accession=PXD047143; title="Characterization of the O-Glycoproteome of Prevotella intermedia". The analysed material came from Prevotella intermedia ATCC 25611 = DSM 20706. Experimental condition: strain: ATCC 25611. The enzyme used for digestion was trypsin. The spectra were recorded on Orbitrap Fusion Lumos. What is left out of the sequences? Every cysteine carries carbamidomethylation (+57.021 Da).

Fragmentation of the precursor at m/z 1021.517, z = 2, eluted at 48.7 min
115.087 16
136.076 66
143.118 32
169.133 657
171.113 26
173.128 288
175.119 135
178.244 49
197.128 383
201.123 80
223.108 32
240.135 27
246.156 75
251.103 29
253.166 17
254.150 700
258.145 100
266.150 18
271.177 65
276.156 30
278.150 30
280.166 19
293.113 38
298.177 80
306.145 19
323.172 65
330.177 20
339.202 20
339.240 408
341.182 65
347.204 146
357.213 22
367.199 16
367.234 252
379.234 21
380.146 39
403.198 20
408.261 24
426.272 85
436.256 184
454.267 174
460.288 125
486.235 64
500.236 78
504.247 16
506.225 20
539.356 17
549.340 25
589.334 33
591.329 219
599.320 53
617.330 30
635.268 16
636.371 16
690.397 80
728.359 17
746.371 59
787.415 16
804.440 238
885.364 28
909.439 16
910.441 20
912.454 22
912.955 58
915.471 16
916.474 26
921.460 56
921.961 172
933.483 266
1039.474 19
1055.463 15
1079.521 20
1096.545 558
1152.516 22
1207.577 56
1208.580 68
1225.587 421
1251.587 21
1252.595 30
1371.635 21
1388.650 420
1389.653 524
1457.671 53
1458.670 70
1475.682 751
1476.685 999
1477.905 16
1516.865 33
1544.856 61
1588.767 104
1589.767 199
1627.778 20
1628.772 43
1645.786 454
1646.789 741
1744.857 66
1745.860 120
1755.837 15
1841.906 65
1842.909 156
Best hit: SIPVGISYEYENVMLTAR
Assignment confidence: 0.99
Modifications: none
Elemental formula: C91H144N22O29S
Cleavages seen: 16 of 17
Protein: PorT family protein (CUB97_08035, A0A2D3M5N9)
Residues: 181-198
Organism: Prevotella intermedia
Observed mass: 2041.019 Da
Stretches of unproven order: S1-I2
Ions assigned: y1+ at 175.12, y2+ at 246.16, y3+ at 347.20, y4+ at 460.29, y5+ at 591.33, y6+ at 690.40, y7+ at 804.44, y8+ at 933.48, y9+ at 1096.55, y10+ at 1225.59, y11+ at 1388.65, y12+ at 1475.68, y13+ at 1588.77, y14+ at 1645.79, y15+ at 1744.86, y16+ at 1841.91, y16++ at 921.46, b2+ at 201.12, b3+ at 298.18, b5+ at 454.27, y3-NH3+ at 330.18, y7-NH3+ at 787.42, y8-H2O+ at 915.47, y9-NH3+ at 1079.52, y10-H2O+ at 1207.58, y11-NH3+ at 1371.64, y12-H2O+ at 1457.67, y12-NH3+ at 1458.67, y14-H2O+ at 1627.78, y14-NH3+ at 1628.77, y16-H2O++ at 912.45, b3-H2O+ at 280.17, b4-H2O+ at 379.23, b5-H2O+ at 436.26, b6-H2O+ at 549.34, b7-H2O+ at 636.37, a2+ at 173.13, a5+ at 426.27, internal GI-CO at 143.12, internal PV-CO at 169.13, internal GI at 171.11, internal PV at 197.13, internal SY-CO at 223.11, internal GIS-H2O at 240.14, internal SY at 251.10, internal PVG at 254.15, internal GIS at 258.15, internal YE at 293.11, internal VGIS at 357.21, internal IPVG at 367.23, internal SYE at 380.15, internal YENV at 506.23, internal PVGISY at 617.33, imm(Y) at 136.08, y10-H2O+ isotope at 1208.58, y11+ isotope at 1389.65, y12+ isotope at 1476.69, y13+ isotope at 1589.77, y14+ isotope at 1646.79, y15+ isotope at 1745.86